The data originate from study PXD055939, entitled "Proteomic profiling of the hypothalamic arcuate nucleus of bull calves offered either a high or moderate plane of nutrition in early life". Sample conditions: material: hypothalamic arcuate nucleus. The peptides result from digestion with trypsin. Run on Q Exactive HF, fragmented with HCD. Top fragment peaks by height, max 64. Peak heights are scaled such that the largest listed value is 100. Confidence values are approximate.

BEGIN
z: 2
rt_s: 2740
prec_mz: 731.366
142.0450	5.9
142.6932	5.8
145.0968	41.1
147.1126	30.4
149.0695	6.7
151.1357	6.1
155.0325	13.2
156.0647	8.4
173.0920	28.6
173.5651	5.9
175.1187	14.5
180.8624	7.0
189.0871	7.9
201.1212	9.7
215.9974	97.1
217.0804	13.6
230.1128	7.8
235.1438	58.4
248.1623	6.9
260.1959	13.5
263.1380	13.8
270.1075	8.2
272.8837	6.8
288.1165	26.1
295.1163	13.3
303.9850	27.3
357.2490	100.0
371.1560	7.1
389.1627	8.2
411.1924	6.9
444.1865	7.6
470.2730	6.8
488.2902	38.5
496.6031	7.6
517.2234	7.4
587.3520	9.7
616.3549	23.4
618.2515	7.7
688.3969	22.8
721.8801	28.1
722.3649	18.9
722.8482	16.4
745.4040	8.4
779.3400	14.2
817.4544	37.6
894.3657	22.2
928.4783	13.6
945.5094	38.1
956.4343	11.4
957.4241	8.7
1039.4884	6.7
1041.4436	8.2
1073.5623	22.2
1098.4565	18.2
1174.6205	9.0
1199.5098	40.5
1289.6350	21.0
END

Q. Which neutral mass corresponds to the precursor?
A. Computed: 1460.717 Da. Method: (m/z − 1.00728) × 2.

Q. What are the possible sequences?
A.
- TADTQQETVMPLK: firm, 99%

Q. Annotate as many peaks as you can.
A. 147.1126: y1, 260.1959: y2, 357.2490: y3, 488.2902: y4, 587.3520: y5, 688.3969: y6, 817.4544: y7, 945.5094: y8, 1073.5623: y9, 1174.6205: y10, 1289.6350: y11, 173.0920: b2, 288.1165: b3, 389.1627: b4, 517.2234: b5, 928.4783: y8-NH3, 270.1075: b3-H2O, 371.1560: b4-H2O, 956.4343: b9-H2O, 957.4241: b9-NH3, 145.0968: a2, 722.3649: precursor-H2O++, 722.8482: precursor-NH3++, 189.0871: DT-CO internal, 201.1212: TV internal, 217.0804: DT internal, 230.1128: TQ internal

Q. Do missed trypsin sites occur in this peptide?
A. No site was missed.

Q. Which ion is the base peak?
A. That's y3 at m/z 357.2490, in other words the last 3 residues (PLK), charge 1+.

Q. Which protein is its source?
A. Caldesmon 1 (CALD1, A0AAA9TRW0), residues 216 to 228.

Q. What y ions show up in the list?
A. y1, y2, y3, y4, y5, y6, y7, y8, y9, y10 and y11.